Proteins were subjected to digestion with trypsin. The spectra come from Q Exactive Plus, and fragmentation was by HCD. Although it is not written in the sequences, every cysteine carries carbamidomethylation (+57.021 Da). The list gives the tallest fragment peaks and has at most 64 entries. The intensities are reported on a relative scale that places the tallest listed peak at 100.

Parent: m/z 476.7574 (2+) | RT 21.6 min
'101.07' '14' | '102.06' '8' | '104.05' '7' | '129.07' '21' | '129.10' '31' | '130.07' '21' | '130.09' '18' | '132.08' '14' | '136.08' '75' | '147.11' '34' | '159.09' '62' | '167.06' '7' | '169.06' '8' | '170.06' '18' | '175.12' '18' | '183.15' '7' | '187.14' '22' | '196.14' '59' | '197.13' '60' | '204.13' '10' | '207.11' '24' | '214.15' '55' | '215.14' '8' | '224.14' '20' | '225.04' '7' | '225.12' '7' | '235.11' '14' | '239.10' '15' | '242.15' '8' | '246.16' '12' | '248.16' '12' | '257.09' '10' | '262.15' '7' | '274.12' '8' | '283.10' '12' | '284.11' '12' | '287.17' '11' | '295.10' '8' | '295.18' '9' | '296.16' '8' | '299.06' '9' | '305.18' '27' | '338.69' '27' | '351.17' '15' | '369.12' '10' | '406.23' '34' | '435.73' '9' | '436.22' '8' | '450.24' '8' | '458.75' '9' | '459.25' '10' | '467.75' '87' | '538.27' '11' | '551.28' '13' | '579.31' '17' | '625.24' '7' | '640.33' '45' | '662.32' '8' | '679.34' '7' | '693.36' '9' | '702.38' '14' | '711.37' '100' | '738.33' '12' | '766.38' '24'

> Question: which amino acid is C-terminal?
Lysine (K)

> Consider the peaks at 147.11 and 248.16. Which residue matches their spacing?
Peak-to-peak difference 101.05; matches threonine (T), residue mass 101.05.

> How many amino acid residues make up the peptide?
9 residues in total.

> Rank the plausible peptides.
QIAYATGTK
Estimated confidence: secure

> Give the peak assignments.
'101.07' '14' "a1" | '102.06' '8' "n/a" | '104.05' '7' "n/a" | '129.07' '21' "n/a" | '129.10' '31' "y1-18" | '130.07' '21' "n/a" | '130.09' '18' "y1-17" | '132.08' '14' "n/a" | '136.08' '75' "immonium Y" | '147.11' '34' "y1" | '159.09' '62' "n/a" | '167.06' '7' "n/a" | '169.06' '8' "n/a" | '170.06' '18' "n/a" | '175.12' '18' "n/a" | '183.15' '7' "n/a" | '187.14' '22' "n/a" | '196.14' '59' "n/a" | '197.13' '60' "n/a" | '204.13' '10' "n/a" | '207.11' '24' "internal AY-28" | '214.15' '55' "a2" | '215.14' '8' "n/a" | '224.14' '20' "b2-18" | '225.04' '7' "n/a" | '225.12' '7' "b2-17" | '235.11' '14' "internal AY" | '239.10' '15' "n/a" | '242.15' '8' "b2" | '246.16' '12' "n/a" | '248.16' '12' "y2" | '257.09' '10' "n/a" | '262.15' '7' "n/a" | '274.12' '8' "n/a" | '283.10' '12' "n/a" | '284.11' '12' "n/a" | '287.17' '11' "y3-18" | '295.10' '8' "n/a" | '295.18' '9' "b3-18" | '296.16' '8' "b3-17" | '299.06' '9' "n/a" | '305.18' '27' "y3" | '338.69' '27' "n/a" | '351.17' '15' "n/a" | '369.12' '10' "n/a" | '406.23' '34' "y4" | '435.73' '9' "n/a" | '436.22' '8' "n/a" | '450.24' '8' "n/a" | '458.75' '9' "n/a" | '459.25' '10' "y5-18" | '467.75' '87' "precursor-18^2" | '538.27' '11' "n/a" | '551.28' '13' "n/a" | '579.31' '17' "n/a" | '625.24' '7' "n/a" | '640.33' '45' "y6" | '662.32' '8' "n/a" | '679.34' '7' "n/a" | '693.36' '9' "y7-18" | '702.38' '14' "n/a" | '711.37' '100' "y7" | '738.33' '12' "n/a" | '766.38' '24' "n/a"

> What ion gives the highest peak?
m/z 711.37 is due to y7, that is, the last 7 residues (AYATGTK), charge 1+.

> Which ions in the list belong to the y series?
y1, y2, y3, y4, y6 and y7.